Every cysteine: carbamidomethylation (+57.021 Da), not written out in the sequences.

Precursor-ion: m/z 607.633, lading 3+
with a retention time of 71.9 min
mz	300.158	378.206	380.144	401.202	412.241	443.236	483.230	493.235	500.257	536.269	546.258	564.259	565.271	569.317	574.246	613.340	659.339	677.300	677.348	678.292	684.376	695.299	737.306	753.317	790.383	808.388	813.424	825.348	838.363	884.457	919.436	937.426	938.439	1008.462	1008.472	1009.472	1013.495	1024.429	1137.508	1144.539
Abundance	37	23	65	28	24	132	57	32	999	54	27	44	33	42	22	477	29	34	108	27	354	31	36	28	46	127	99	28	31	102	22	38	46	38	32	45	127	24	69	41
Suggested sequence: LADTYLMEAEALGGT(-18.01)GAR (prob. 85%)
Modified residues: dehydration on T15; Formula: C78H125N21O27S; Theoretical neutral mass: 1819.8774 Da; Cleavages seen: 11 of 17; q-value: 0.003; Protein's organism: Flavobacterium johnsoniae; Order not fixed by the main ion series: L1-D3, G14-R18
Marked peaks: 300.158: b3; 380.144: int DTY; 401.202: b4; 443.236: y5; 483.230: y6-NH3; 500.257: y6; 536.269: a5; 546.258: b5-H2O; 564.259: b5; 613.340: y7; 659.339: b6-H2O; 677.348: b6; 684.376: y8; 790.383: b7-H2O; 808.388: b7; 813.424: y9; 884.457: y10; 937.426: b8; 1008.472: b9; 1013.495: y11; 1137.508: b10; 1144.539: y12

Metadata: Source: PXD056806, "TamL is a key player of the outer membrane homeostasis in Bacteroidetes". Organism: Flavobacterium johnsoniae. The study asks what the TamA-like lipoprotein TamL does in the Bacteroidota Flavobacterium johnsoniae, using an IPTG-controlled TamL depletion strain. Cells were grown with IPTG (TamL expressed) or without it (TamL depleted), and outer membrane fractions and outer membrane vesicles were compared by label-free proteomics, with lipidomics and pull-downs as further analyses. Recorded for this sample: medium: CYE medium. Proteins were digested with trypsin. Recorded on timsTOF Pro.